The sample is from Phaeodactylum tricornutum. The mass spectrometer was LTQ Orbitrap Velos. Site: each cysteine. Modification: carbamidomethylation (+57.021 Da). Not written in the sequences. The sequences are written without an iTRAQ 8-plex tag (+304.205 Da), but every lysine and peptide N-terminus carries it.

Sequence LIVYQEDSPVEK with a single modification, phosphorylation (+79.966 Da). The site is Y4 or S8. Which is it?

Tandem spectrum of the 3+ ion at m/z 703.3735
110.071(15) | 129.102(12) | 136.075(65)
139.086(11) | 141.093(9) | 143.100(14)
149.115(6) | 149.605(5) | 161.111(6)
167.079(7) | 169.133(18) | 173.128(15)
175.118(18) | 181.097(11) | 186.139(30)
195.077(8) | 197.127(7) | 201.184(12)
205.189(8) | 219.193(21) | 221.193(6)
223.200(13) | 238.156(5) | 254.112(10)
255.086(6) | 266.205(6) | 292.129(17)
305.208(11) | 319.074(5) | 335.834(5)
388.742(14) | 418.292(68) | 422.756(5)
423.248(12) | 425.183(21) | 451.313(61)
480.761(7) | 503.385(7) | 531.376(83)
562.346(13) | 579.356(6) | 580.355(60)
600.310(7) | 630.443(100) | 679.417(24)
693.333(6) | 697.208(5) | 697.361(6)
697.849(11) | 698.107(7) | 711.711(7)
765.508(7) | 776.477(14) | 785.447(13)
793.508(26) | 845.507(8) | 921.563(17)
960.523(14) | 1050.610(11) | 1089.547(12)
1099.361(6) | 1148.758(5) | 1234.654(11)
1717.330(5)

site: S8 | peptide: LIVYQEDS[Phospho]PVEK. What is seen for b4 at 793.508, b5 at 921.563 and b6 at 1050.610 fits S8 and does not fit Y4.

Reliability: 99%
Fragment ions: y1 +K at 451.313, y2 +E at 580.355, y3 +V at 679.417, y4 +P at 776.477, y4 2+ at 388.742, b1 +L at 418.292, b2 +I at 531.376, b3 +V at 630.443, b4 +Y at 793.508, b5 +Q at 921.563, b6 +E at 1050.610, y2-H2O at 562.346, y5-H3PO4 2+ at 423.248, y6-H3PO4 at 960.523, y6-H3PO4 2+ at 480.761, b8-H3PO4 at 1234.654, a2 at 503.385, a4 at 765.508, p-H2O 3+ at 697.361, int(PV-CO) at 169.133, int(PV) at 197.127, int(YQ) at 292.129, Y immonium at 136.075, cleaved tag at 305.208